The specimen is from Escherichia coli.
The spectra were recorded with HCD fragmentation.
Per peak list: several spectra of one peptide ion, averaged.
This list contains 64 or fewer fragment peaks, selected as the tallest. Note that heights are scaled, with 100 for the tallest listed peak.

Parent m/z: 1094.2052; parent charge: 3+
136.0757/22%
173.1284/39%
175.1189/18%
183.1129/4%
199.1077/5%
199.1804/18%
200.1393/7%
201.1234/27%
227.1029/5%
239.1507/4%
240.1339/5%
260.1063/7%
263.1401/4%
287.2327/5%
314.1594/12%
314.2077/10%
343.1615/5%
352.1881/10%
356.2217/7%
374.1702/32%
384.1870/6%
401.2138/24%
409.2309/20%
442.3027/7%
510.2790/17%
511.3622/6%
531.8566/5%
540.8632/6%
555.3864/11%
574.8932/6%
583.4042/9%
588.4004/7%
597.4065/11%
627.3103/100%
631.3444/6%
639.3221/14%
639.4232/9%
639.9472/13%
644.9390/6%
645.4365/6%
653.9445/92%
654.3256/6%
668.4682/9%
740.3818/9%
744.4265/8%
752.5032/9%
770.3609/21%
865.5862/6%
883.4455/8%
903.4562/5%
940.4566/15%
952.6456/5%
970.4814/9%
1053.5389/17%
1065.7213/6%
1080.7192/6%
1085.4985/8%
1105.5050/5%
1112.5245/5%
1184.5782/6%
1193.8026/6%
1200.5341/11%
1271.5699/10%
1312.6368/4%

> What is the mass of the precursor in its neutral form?
From (m/z − 1.00728) × 3 we get 3279.594 Da.

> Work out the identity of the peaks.
175.1189 y1, 409.2309 y3, 510.2790 y4, 639.3221 y5, 770.3609 y6, 883.4455 y7, 970.4814 y8, 1085.4985 y9, 1271.5699 y11, 201.1234 b2, 314.2077 b3, 940.4566 b9, 1053.5389 b10, 183.1129 b2-H2O, 1312.6368 b24-H2O^2, 173.1284 a2, 343.1615 int(NLD), 374.1702 int(LME)

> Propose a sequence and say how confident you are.
SLIAGHMTEIM[Oxidation]QLLNLDLADDSLMETPHR 99%

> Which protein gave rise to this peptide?
GTP cyclohydrolase 1 (folE, P0A6T5), residues 38 to 66.

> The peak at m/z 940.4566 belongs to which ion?
The identity of the m/z 940.4566 peak is b9: the first 9 residues (SLIAGHMTE), charge 1+.

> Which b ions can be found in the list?
b2, b3, b9 and b10.